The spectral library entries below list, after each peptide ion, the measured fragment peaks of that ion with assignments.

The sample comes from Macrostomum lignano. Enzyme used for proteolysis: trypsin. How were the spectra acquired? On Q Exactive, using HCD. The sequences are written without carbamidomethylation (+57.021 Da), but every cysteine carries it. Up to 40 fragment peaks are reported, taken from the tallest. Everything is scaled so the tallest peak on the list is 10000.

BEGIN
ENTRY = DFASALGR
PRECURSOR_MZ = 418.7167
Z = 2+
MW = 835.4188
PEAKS
103.022	249
112.087	202 R-NH3 immonium
120.081	2729 F immonium
129.102	401
130.065	378
131.081	234 AS-CO internal
136.076	267
143.118	273
145.068	751
147.047	1436
147.112	221
158.092	462 y1-NH3
159.076	338 AS internal
160.042	200
172.075	233
173.128	274
175.086	1119
175.119	1282 y1
178.053	799
189.094	479
190.086	411
191.073	238
191.118	204
210.025	555
212.103	426 ASA-H2O internal
215.114	558 y2-NH3
217.097	635
230.113	307 ASA internal
232.140	596 y2
235.107	10000 a2
245.092	252 b2-H2O
263.102	2357 b2
328.198	417 y3-NH3
334.139	230 b3
345.224	682 y3
416.261	974 y4
503.293	3142 y5
556.320	424 y6-H2O
574.330	4639 y6
722.423	190
END
Reliability: near certain